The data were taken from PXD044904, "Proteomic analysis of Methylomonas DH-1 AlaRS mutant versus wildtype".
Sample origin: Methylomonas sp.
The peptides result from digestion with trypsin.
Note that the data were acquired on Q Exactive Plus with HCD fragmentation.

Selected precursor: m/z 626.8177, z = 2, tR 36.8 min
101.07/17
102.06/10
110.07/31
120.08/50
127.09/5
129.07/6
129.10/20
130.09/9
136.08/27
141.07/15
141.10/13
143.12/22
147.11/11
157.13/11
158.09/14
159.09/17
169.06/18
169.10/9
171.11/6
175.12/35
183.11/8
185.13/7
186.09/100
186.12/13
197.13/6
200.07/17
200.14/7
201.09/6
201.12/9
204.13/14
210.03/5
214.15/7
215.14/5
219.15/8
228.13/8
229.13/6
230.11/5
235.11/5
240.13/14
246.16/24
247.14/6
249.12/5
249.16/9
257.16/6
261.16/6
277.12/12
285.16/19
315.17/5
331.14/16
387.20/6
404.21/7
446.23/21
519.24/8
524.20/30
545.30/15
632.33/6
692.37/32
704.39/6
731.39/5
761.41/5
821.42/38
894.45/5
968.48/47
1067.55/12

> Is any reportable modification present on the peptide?
No, there is none to report.

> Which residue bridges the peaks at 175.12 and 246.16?
Subtraction gives 71.04, which matches the residue mass of alanine (A) (71.04).

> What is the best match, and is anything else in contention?
ANVFEFVAEAR - very high

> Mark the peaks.
y(1) at 175.12 | y(2) at 246.16 | y(4) at 446.23 | y(5) at 545.30 | y(6) at 692.37 | y(7) at 821.42 | y(8) at 968.48 | y(9) at 1067.55 | b(2) at 186.09 | b(3) at 285.16 | y(2)-NH3 at 229.13 | b(2)-NH3 at 169.06 | a(2) at 158.09 | a(3) at 257.16 | VA-CO internal at 143.12 | VA internal at 171.11 | AE internal at 201.09 | VF-CO internal at 219.15 | VF internal at 247.14 | FE-CO internal at 249.12 | FE internal at 277.12 | imm E at 102.06 | imm F at 120.08

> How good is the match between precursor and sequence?
Error -3.1 ppm vs. calculated m/z 626.8197.

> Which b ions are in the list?
b2 and b3.

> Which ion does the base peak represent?
The m/z 186.09 peak is b(2), meaning the first 2 residues (AN), charge 1+.

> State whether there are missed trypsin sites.
None.